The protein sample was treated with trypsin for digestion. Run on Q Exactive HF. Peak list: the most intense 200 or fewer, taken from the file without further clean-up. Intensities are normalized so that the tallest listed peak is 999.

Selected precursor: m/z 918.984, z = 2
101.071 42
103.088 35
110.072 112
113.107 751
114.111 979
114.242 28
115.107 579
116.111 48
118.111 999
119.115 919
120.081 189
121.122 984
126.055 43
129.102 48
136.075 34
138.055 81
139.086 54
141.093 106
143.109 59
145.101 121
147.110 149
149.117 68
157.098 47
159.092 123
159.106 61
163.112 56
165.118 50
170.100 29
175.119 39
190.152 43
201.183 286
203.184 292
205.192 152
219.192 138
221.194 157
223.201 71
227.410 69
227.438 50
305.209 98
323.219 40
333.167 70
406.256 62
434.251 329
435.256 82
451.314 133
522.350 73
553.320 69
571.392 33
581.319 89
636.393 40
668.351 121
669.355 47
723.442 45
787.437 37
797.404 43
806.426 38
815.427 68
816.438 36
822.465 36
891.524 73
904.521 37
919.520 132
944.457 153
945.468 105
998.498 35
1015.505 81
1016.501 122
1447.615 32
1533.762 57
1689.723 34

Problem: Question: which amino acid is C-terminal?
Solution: Lysine, K.

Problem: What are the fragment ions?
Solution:
- y1 +K[+304.2054], 451.314
- y2 +A, 522.350
- y3 +N, 636.393
- y4 +W, 822.465
- b1 +[+304.2054]-E, 434.251
- b2 +F, 581.319
- b3 +S, 668.351
- b5 +FE, 944.457
- b4-H2O, 797.404
- a1, 406.256
- a2, 553.320
- imm(W), 159.092
- intact tag, 305.209
- reporter, 113.107
- reporter, 114.111
- reporter, 115.107
- reporter, 116.111
- reporter, 118.111
- reporter, 119.115
- reporter, 121.122
- b1 isotope, 435.256
- b3 isotope, 669.355
- b5 isotope, 945.468

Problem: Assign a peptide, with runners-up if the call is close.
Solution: {"[+304.2054]-EFSFEAWNAK[+304.2054]": 0.99}

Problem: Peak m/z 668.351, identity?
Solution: The peak at m/z 668.351 comes from b3, that is, the first 3 residues (EFS), charge 1+.

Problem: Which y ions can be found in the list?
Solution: y1, y2, y3 and y4.